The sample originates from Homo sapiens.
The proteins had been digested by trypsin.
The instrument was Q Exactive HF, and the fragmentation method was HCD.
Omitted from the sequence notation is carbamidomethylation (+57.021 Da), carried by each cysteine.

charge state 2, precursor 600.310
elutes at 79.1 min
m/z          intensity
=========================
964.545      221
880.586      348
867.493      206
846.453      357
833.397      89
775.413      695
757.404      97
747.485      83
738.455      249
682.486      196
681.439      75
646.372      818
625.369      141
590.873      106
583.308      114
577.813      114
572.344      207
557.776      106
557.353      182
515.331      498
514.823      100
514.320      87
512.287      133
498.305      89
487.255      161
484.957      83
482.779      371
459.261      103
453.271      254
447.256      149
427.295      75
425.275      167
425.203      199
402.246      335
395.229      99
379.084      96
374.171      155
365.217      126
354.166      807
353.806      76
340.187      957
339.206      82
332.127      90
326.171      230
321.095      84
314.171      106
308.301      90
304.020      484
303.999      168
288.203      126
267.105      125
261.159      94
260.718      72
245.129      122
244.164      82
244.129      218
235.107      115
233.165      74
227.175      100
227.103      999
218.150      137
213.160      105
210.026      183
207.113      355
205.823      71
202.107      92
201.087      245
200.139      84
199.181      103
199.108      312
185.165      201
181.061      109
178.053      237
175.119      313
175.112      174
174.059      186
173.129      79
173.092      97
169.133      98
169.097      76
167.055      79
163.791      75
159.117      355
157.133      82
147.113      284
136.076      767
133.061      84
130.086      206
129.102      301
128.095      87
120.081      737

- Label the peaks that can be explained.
  175.119 -> y1 | 288.203 -> y2 | 402.246 -> y3 | 515.331 -> y4 | 646.372 -> y5 | 775.413 -> y6 | 846.453 -> y7 | 354.166 -> b3 | 425.203 -> b4 | 498.305 -> y4-NH3 | 757.404 -> y6-H2O | 326.171 -> a3 | 314.171 -> internal ELA | 332.127 -> internal AEM

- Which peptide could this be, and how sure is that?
  (-17.03)-QELAEMLNLR
Match probability: 0.99

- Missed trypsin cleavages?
  Zero missed sites.

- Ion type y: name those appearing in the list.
  y1, y2, y3, y4, y5, y6 and y7.

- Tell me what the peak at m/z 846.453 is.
  The peak at m/z 846.453 belongs to y7, i.e. the last 7 residues (AEMLNLR), charge 1+.

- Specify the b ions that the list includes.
  b3 and b4.